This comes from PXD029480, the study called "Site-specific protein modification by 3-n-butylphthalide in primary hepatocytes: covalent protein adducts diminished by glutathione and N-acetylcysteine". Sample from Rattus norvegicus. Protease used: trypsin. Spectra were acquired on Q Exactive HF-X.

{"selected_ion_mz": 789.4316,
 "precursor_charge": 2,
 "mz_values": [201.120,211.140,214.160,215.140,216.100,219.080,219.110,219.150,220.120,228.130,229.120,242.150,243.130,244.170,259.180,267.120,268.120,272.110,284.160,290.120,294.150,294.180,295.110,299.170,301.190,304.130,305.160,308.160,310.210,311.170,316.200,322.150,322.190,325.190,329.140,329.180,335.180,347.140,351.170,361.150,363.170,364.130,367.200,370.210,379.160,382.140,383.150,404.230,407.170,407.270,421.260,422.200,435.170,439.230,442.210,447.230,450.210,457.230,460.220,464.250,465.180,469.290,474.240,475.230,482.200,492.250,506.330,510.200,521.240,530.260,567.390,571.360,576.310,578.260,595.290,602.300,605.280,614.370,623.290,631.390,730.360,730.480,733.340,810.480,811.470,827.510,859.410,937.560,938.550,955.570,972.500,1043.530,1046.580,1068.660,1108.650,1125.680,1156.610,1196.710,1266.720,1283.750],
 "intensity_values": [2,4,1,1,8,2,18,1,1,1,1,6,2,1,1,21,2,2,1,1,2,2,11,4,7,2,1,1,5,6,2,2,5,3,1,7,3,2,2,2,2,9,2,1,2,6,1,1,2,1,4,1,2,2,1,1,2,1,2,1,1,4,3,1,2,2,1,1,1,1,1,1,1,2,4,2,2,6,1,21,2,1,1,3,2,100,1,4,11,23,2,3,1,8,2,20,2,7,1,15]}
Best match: YMSAGLQPVPIVFR
Est. probability: 99%
Mods: none
Molecular formula: C74H116N18O18S
Precursor mass error: +3.2 ppm
Intensity explained: 68%
Backbone bonds with an ion: 9 of 13
From protein: Pyruvate dehydrogenase E1 component subunit beta, mitochondrial (Pdhb, P49432)
Position in protein: 132-145
Neutral mass: 1576.849 Da
Peptide ends: one end was not made by the enzyme
Peak annotations:
827.510,y7+
955.570,y8+
267.120,a2+
631.390,y5+
1125.680,y10+
1283.750,y12+
295.110,b2+
938.550,y8-NH3+
364.130,b3-H2O+
1068.660,y9+
1196.710,y11+
329.180,SAGL internal
614.370,y5-NH3+
382.140,b3+
242.150,LQ internal
322.190,y2+
310.210,VPI internal
299.170,GLQ internal
421.260,y3+
595.290,a6+
810.480,y7-NH3+
605.280,b6-H2O+
347.140,MSAG internal
219.080,MS internal
1108.650,y10-NH3+
294.180,PVP internal
435.170,b4-H2O+
623.290,b6+
506.330,PVPIV internal
733.340,b7-H2O+
305.160,y2-NH3+
1266.720,y12-NH3+
370.210,AGLQ internal
404.230,y3-NH3+
510.200,b5+